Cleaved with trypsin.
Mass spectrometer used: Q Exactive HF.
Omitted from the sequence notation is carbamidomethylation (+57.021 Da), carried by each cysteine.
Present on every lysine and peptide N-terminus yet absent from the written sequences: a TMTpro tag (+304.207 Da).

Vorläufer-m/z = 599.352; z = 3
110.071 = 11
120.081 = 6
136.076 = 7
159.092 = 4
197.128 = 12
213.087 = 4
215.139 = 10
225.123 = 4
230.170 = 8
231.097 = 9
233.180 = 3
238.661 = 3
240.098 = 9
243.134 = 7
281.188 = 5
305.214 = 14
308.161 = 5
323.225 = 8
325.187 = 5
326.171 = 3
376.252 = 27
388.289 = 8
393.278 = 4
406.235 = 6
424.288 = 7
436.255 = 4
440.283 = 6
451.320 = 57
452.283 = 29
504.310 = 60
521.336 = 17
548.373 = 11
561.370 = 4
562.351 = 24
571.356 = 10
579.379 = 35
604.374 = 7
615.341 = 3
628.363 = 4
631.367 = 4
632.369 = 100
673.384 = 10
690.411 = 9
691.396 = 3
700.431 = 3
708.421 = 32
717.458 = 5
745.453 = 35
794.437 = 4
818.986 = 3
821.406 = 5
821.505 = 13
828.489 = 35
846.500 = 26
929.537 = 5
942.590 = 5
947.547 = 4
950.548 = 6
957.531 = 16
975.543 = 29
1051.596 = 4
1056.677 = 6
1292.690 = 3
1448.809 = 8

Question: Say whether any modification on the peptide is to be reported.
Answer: No modification to report.

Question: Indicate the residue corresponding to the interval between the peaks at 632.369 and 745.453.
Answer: The observed gap, 113.084, agrees with the residue mass of leucine or isoleucine (L/I), 113.084.

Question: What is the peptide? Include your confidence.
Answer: AQQLTELEQK (99%)

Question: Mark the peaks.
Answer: 451.32 is y(1), 579.38 is y(2), 708.42 is y(3), 821.51 is y(4), 950.55 is y(5), 1051.60 is y(6), 376.25 is b(1), 504.31 is b(2), 632.37 is b(3), 745.45 is b(4), 846.50 is b(5), 975.54 is b(6), 561.37 is y(2)-18, 562.35 is y(2)-17, 690.41 is y(3)-18, 691.40 is y(3)-17, 615.34 is b(3)-17, 828.49 is b(5)-18, 957.53 is b(6)-18, 604.37 is a(3), 717.46 is a(4), 947.55 is a(6), 197.13 is internal LT-18, 213.09 is internal TE-18, 215.14 is internal LT, 225.12 is internal EL-18, 231.10 is internal TE, 243.13 is internal EL, 305.21 is tag ion

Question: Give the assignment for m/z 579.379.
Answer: The peak at m/z 579.379 belongs to y(2), i.e. the last 2 residues (QK), charge 1+.

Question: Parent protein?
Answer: Leucine zipper protein 2 (Luzp2, A0ABK0LMJ2), residues 235 to 244.